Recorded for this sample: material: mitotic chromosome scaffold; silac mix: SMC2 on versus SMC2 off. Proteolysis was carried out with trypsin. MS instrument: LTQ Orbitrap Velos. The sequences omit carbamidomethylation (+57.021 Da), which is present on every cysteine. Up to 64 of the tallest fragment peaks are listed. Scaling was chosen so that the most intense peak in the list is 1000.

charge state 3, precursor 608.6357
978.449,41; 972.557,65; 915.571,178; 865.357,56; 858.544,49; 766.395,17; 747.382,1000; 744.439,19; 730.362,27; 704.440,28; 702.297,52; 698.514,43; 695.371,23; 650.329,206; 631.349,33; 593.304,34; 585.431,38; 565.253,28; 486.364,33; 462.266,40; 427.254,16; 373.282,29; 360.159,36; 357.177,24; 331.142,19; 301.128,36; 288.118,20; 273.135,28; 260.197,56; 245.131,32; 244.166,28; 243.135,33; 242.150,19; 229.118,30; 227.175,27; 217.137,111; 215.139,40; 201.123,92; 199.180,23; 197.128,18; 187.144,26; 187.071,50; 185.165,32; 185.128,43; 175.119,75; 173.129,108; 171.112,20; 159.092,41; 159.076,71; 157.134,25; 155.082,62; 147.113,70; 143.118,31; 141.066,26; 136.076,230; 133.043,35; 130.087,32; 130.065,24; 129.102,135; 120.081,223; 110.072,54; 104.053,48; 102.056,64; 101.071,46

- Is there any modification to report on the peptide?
  No.

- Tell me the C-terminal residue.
  That is arginine (R).

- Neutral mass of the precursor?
  1822.885 Da, calculated as (m/z − 1.00728) × 3.

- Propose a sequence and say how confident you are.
  1. NWLQCYLVPGMSSLR	0.99

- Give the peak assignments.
  747.382 = y7+, 136.076 = Imm-Y, 650.329 = y6+, 173.129 = internal SL-CO, 201.123 = internal SL, 175.119 = y1+, 155.082 = internal PG, 865.357 = b6+, 702.297 = b5+, 104.053 = Imm-M, 101.071 = Imm-Q, 978.449 = b7+, 159.092 = Imm-W, 462.266 = y4+, 301.128 = b2+, 133.043 = Imm-C(cam), 593.304 = y5+, 273.135 = a2+, 730.362 = y7-NH3+, 242.150 = internal LQ, 197.128 = internal VP

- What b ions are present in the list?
  b2, b5, b6 and b7.

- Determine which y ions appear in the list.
  y1, y4, y5, y6 and y7.